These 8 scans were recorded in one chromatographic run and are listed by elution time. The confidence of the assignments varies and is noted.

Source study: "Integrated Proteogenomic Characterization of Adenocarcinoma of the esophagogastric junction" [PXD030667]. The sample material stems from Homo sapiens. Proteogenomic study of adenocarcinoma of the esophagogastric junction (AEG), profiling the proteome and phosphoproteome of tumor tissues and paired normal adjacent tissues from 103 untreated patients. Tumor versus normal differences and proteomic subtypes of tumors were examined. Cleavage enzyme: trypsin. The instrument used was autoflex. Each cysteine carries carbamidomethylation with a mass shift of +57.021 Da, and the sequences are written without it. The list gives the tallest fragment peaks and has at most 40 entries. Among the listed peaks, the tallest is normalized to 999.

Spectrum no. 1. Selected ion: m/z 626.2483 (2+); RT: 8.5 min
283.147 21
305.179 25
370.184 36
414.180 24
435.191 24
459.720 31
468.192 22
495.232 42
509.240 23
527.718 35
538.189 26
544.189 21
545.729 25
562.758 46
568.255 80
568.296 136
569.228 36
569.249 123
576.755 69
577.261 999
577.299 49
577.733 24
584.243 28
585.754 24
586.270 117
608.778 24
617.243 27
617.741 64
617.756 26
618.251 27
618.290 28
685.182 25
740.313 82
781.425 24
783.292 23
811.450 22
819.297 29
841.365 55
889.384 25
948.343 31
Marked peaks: precursor-98^2 = 577.261, precursor-18^2 = 617.243, precursor-17^2 = 617.741, y6 = 740.313, b7 = 819.297, y7 = 841.365, b8 = 948.343
Peptide call: RSS[+79.9663]TGSYEER
How sure: tentative
Other candidates: RS[+79.9663]STGSYEER (tentative)
Localization is not certain.

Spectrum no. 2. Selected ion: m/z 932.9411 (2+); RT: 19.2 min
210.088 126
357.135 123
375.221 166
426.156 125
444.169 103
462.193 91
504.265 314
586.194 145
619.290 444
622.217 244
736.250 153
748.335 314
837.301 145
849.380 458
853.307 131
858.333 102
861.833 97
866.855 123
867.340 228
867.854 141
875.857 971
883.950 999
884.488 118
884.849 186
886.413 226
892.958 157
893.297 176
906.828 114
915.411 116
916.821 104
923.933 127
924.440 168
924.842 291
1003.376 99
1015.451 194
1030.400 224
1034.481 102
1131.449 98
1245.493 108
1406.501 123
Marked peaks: precursor-98^2 = 883.950, precursor-18^2 = 923.933, precursor-17^2 = 924.440
Peptide call: T[+79.9663]ADGRVSPAGGTLDDKPK
How sure: tentative
Other candidates: TADGRVS[+79.9663]PAGGTLDDKPK (doubtful); YSRGRLTVMT[+79.9663]DLEDK via the M+1 peak (doubtful)

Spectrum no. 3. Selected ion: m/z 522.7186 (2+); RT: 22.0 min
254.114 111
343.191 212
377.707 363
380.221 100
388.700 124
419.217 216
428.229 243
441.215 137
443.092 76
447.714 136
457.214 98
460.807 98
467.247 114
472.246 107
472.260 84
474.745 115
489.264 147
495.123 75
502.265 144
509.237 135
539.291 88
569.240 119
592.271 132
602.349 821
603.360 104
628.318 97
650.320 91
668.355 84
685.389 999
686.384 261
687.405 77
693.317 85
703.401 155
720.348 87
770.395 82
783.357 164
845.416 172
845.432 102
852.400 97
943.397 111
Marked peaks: y3-17 = 343.191, b3 = 443.092, y4-17 = 472.246, y4 = 489.264, y5 = 602.349, y6-98 = 685.389, y6 = 783.357, y7-98 = 845.416, y7 = 943.397
Peptide call: TCT[+79.9663]LENVK
How sure: tentative
Other candidates: T[+79.9663]CTLENVK (tentative)
Localization is not certain.

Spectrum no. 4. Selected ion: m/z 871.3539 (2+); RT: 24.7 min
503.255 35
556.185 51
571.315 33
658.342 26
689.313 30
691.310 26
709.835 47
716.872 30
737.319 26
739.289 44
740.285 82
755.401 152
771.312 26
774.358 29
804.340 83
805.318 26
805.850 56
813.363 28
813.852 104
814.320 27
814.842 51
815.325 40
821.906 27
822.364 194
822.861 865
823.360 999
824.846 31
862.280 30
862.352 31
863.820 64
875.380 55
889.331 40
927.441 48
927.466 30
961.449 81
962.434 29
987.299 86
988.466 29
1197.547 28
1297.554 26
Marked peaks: y5 = 571.315, y6 = 658.342, y7 = 755.401, y17-18^2 = 805.318, y17^2 = 814.320, precursor-98^2 = 822.364, precursor-18^2 = 862.352, b11-98 = 889.331, y9 = 927.441, b11 = 987.299, y13-98 = 1197.547
Peptide call: NSSSAGS[+79.9663]GSGDPSEGLPR
How sure: tentative
Other candidates: NSSSAGSGS[+79.9663]GDPSEGLPR (doubtful); NSSS[+79.9663]AGSGSGDPSEGLPR (doubtful)
Localization is not certain.

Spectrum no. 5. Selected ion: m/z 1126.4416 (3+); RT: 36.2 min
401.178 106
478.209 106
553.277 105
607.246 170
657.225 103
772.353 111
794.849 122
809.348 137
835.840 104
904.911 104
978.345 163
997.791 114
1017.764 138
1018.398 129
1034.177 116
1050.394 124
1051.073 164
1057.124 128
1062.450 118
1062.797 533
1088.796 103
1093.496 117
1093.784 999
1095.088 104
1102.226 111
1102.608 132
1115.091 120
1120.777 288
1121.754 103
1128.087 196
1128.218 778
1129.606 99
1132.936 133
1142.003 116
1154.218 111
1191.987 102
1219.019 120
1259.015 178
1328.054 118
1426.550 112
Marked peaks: y4 = 478.209, y5 = 607.246, y8 = 978.345, precursor-98^3 = 1093.784, precursor-17^3 = 1120.777, b22-17^2 = 1191.987, y23-98^2 = 1219.019, y23-18^2 = 1259.015, y26^2 = 1426.550
Peptide call: DLHCTESQSEASTEEGHDSLSVGS[+79.9663]FEEDSK
How sure: tentative
Other candidates: DLHCTESQSEASTEEGHDSLSVGSFEEDS[+79.9663]K (doubtful)
Localization is not certain.

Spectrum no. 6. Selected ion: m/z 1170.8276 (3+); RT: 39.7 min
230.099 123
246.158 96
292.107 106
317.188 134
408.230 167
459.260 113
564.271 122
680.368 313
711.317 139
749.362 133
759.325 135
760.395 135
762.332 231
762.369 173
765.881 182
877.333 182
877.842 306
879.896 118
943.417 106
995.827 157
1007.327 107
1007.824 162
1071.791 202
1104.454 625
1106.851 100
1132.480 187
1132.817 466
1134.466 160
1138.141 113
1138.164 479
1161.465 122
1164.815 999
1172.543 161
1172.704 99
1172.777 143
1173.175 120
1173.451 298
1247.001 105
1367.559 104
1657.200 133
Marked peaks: y2 = 246.158, y3 = 317.188, y5 = 459.260, b7-17 = 564.271, b8 = 680.368, y16^2 = 877.333, y16^2 isotope = 877.842, b20^2 = 943.417, precursor-98^3 = 1138.164, precursor-18^3 = 1164.815, y22^2 = 1247.001
Peptide call: QAPGVGAVGGGS[+79.9663]PEREEVGAGYNS[+79.9663]EDEYEAAAAR
How sure: doubtful
Other candidates: QAPGVGAVGGGS[+79.9663]PEREEVGAGYNSEDEY[+79.9663]EAAAAR (doubtful); QAPGVGAVGGGS[+79.9663]PEREEVGAGY[+79.9663]NSEDEYEAAAAR (doubtful)
Localization is not certain.

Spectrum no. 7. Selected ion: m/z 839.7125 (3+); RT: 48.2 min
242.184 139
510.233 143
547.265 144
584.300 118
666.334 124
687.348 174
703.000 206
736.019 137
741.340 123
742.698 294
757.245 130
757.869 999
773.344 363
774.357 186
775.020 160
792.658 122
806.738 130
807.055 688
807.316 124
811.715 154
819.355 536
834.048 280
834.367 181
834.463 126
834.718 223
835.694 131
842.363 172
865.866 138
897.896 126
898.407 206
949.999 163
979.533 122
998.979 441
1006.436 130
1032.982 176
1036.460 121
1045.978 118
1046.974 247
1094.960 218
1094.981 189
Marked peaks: b9-17^2 = 510.233, y13^2 = 741.340, precursor-98^3 = 807.055, precursor-17^3 = 834.048, y15^2 = 842.363, y16-17^2 = 897.896, y8 = 898.407, b9 = 1036.460, y19-98^2 = 1045.978, y19^2 = 1094.981
Peptide call: SLKS[+79.9663]PIQSDLDAFHSGFQTCAK
How sure: tentative

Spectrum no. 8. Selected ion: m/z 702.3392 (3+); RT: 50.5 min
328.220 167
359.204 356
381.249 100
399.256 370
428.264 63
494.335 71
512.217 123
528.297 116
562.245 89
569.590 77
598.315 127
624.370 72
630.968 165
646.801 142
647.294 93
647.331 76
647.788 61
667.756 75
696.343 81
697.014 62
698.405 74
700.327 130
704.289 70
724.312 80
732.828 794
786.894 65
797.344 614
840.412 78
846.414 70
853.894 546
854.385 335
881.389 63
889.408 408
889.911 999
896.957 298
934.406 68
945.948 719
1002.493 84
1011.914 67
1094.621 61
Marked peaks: b3 = 328.220, y3 = 359.204, b4-18 = 381.249, b4 = 399.256, b5-18 = 494.335, y8^2 = 512.217, y17^3 = 630.968, y11^2 = 646.801, precursor-18^3 = 696.343, b7 = 698.405, y6 = 700.327, y13-17^2 = 724.312, y13^2 = 732.828, y14^2 = 797.344, y16-98^2 = 840.412, y15^2 = 853.894, y16^2 = 889.408, y17-98^2 = 896.957, y17^2 = 945.948, y18^2 = 1002.493
Peptide call: TLLALEGDGLVRS[+79.9663]PEDPSR
How sure: confident